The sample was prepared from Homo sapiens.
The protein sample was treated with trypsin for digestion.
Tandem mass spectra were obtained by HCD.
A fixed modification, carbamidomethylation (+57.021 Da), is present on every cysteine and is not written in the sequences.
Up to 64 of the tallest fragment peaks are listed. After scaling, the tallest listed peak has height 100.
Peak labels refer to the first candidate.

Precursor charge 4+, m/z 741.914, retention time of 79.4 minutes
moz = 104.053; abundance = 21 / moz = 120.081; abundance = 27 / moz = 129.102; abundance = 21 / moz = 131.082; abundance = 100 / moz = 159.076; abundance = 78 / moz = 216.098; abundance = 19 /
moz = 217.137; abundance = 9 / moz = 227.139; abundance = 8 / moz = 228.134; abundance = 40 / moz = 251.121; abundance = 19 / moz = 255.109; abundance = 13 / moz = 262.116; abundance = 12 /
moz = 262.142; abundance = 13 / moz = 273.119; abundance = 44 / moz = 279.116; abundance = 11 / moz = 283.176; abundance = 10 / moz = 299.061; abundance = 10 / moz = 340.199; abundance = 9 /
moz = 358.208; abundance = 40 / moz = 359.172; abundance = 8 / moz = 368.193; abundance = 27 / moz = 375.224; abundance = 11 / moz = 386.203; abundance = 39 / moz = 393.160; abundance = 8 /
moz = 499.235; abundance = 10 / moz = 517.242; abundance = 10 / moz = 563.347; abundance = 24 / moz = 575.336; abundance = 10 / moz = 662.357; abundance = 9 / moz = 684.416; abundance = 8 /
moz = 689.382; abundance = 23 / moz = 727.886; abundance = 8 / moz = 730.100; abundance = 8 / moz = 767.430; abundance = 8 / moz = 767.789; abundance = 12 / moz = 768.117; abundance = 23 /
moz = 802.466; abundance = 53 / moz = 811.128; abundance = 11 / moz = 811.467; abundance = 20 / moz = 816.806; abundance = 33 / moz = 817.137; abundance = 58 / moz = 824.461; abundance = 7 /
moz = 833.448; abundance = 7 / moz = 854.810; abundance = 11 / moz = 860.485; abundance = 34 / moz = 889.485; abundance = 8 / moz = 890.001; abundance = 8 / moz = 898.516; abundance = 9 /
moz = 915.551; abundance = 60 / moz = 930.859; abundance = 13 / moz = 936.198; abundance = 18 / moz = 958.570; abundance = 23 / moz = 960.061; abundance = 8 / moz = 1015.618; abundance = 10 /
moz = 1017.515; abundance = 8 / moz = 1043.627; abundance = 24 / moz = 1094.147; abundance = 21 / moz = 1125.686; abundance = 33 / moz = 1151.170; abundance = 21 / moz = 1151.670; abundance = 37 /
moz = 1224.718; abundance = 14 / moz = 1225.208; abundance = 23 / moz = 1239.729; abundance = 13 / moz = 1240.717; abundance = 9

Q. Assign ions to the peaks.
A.
m/z 131.082: a2
m/z 159.076: b2
m/z 915.551: y8
m/z 817.137: y22(3+) isotope
m/z 802.466: y7
m/z 273.119: b4
m/z 358.208: a5
m/z 228.134: internal-IN
m/z 386.203: b5
m/z 1151.670: y21(2+) isotope
m/z 860.485: y23(3+)
m/z 816.806: y22(3+)
m/z 1125.686: y10
m/z 368.193: b5-H2O
m/z 120.081: Imm-F
m/z 1043.627: y19(2+)
m/z 563.347: y10(2+)
m/z 689.382: y6
m/z 958.570: y17(2+)
m/z 1151.170: y21(2+)
m/z 1094.147: y20(2+)
m/z 129.102: y1-H2O
m/z 104.053: Imm-M
m/z 216.098: b3
m/z 251.121: internal-MF-CO
m/z 936.198: y26(3+)
m/z 255.109: b4-H2O
m/z 262.142: y2
m/z 1239.729: y11
m/z 279.116: internal-MF
m/z 375.224: y3
m/z 499.235: b6-H2O
m/z 517.242: b6
m/z 575.336: y5
m/z 340.199: internal-KNP
m/z 684.416: y12(2+)
m/z 393.160: internal-MFN
m/z 359.172: internal-GGLM

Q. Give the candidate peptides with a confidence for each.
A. SAGGLMFNTGIGQHILKNPLIINSIIDK (99%)

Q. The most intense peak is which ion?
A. That peak, m/z 131.082, is a2: the first 2 residues (SA), charge 1+, minus CO.

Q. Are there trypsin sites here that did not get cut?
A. 1 left uncut: after K17.

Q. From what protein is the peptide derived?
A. Dimethyladenosine transferase (DIMT1, Q9UNQ2), residues 24 to 51.